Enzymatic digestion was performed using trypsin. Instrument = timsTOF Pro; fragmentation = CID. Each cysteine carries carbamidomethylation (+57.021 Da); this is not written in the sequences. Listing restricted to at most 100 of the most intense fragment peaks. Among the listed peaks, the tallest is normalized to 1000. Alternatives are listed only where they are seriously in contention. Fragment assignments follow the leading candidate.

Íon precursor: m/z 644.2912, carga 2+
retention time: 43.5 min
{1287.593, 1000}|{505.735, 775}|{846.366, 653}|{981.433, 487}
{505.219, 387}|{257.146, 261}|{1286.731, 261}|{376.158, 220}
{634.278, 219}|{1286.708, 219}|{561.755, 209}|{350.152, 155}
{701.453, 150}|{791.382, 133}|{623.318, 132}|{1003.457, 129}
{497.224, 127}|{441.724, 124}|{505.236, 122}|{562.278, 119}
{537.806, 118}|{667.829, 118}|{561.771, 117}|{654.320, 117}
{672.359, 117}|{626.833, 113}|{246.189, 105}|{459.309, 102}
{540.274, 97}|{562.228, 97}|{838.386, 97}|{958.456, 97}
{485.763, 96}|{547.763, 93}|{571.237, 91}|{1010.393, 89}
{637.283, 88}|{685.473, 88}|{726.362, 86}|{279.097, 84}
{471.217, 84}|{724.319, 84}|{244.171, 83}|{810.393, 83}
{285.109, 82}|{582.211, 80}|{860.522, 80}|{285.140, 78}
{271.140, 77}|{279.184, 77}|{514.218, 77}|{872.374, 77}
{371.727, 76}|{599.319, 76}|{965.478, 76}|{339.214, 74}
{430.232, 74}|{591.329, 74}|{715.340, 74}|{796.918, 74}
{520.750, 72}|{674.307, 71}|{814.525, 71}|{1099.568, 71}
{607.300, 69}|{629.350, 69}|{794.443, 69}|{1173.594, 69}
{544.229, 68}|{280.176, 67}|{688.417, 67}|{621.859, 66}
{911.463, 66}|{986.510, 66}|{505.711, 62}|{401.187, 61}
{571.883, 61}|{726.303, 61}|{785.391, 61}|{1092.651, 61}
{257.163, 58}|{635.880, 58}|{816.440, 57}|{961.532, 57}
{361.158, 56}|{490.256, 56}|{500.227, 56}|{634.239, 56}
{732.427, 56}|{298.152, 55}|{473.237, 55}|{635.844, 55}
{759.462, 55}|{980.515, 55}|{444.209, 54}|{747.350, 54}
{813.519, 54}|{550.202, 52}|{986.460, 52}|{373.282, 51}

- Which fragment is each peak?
  a2 = 257.146; b2 = 285.140; b4 = 497.224; b8++ = 505.219; b9++ = 561.755; b5 = 634.278; y5 = 654.320; y6 = 791.382; b7 = 846.366; y8 = 1003.457; prec = 1287.593

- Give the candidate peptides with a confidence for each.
  HFPDHPDYLF
Estimated probability: 99%

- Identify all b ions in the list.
  b2, b4, b5, b7, b8 and b9.

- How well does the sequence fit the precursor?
  With a calculated m/z of 644.2933, the error comes to -3.2 ppm.

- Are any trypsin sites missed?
  No.